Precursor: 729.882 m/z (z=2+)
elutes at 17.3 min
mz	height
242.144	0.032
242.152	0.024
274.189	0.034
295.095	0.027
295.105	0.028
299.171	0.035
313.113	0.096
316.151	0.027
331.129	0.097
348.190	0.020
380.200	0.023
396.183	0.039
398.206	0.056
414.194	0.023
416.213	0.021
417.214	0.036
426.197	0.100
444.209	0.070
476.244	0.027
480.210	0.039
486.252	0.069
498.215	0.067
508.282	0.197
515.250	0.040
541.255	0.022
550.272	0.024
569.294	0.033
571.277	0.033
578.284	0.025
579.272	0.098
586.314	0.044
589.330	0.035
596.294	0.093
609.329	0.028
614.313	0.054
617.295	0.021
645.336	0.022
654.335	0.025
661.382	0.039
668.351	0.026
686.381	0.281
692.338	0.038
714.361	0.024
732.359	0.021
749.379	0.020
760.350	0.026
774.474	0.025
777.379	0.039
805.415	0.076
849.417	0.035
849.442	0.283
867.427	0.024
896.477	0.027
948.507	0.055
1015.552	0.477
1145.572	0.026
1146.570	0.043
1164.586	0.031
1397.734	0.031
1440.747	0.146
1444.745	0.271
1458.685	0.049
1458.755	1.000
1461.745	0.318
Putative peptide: EGGSIPIIEEMKR, probability 0.99
PTMs: none
Elemental formula: C62H107N17O21S
Matched intensity: 43%
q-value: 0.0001
From protein: Peptidase M20 (Amuc_1759, B2UMM1)
Location: 404-416
Species: Akkermansia muciniphila
Observed mass: 1457.749 Da
Identified fragments: 313.113: b4-H2O, 331.129: b4, 416.213: a5, 426.197: b5-H2O, 444.209: b5, 508.282: y8^2+, 541.255: b6, 654.335: b7, 692.338: y5, 805.415: y6, 896.477: b9, 1015.552: y8, 1458.755: parent

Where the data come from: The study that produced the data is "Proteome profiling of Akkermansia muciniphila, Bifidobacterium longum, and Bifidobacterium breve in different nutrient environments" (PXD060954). Organism: Akkermansia muciniphila ATCC BAA-835. Conditions of this sample: strain: ATCC BAA-835; treatment: monoculture; medium: BHI base medium; material: cell pellet; time: 24 h. The proteins underwent trypsin digestion. Run on timsTOF Pro.